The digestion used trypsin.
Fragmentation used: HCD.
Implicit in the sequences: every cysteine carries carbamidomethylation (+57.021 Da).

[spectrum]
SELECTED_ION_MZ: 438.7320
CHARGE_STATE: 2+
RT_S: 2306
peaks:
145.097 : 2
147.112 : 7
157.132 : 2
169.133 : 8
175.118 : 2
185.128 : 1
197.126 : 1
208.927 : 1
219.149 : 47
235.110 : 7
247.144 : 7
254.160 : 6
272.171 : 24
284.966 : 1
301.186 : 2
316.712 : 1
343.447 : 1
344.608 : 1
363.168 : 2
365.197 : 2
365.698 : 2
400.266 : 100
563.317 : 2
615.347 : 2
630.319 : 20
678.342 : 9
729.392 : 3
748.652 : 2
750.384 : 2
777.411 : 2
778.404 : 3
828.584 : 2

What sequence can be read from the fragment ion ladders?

The precursor sits at m/z 438.7320 with charge 2+, so the neutral mass is 875.449 Da.

y ions read from the C-terminal end; the starting point is water plus a proton (19.018):
y1 147.112: +128.094 = K
y3 400.266: +253.154 = maybe P + R; order not shown
y5 630.319: +230.053 = a gap consistent with D + D
y6 729.392: +99.073 = V
Final y -> MH+: 147.06 = F

Together the steps give FV{230.053}{253.154}K, with each open stretch written as its mass.

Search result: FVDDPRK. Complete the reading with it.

230.053 Da is DD, whose residues add up to 230.054.
253.154 Da is PR, whose residues add up to 253.154.
Calculated mass 875.450 Da; observed 875.449 Da.

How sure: 95%
Labelled peaks: 147.112 y(1), 219.149 a(2), 247.144 b(2), 254.160 int PR, 365.197 y(6)^2, 400.266 y(3), 630.319 y(5), 729.392 y(6)